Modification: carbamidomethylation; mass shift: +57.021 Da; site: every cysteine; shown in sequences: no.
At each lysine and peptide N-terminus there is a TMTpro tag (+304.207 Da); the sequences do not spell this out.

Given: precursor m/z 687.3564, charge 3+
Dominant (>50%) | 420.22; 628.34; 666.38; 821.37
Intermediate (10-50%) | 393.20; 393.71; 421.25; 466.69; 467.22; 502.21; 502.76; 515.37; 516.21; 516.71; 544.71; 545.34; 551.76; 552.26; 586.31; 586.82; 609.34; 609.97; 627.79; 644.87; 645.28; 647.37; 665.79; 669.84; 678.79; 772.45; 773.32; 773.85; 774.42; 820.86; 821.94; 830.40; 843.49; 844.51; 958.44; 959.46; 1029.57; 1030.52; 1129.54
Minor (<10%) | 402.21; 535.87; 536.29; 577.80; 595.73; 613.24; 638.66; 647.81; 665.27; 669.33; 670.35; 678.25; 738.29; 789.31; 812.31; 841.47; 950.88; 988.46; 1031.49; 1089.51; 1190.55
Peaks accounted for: 393.20 -> b4^2, 402.21 -> y3, 420.22 -> b1, 421.25 -> b1 M+1, 466.69 -> b5^2, 515.37 -> y4, 516.21 -> b6^2, 551.76 -> b7^2, 586.31 -> y5, 609.34 -> b8^2, 638.66 -> y11^2, 645.28 -> b9^2, 670.35 -> b3, 772.45 -> y6, 773.32 -> b11^2, 821.37 -> y14^2, 830.40 -> b12^2, 843.49 -> y7, 844.51 -> y7 M+1, 958.44 -> y8, 1029.57 -> y9
Putative peptide: DLHDM(ox)VADAWALVQR (99%)
Modifications: oxidation on M5
Elemental formula: C84[13C]7H143N23[15N]2O27S
Monoisotopic mass: 2059.0482 Da
Intensity explained: 40%
Bond coverage: 11 of 14
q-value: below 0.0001
Protein: UDP-glucose 4-epimerase (KY5_0697c, A0A291Q2J6)
Neutral mass: 2059.047 Da
Residues the ladder does not order: L2-H3, V13-R15

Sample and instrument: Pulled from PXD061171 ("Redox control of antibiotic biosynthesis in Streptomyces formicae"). Sample: Streptomyces formicae. Experimental condition: material: whole-cell biomass; medium: SFM agar; time: 5 days growth. Digestion protease: trypsin. For these measurements the instrument was Orbitrap Eclipse and fragmentation was done by CID. Fragment m/z values are accurate only to about 0.5.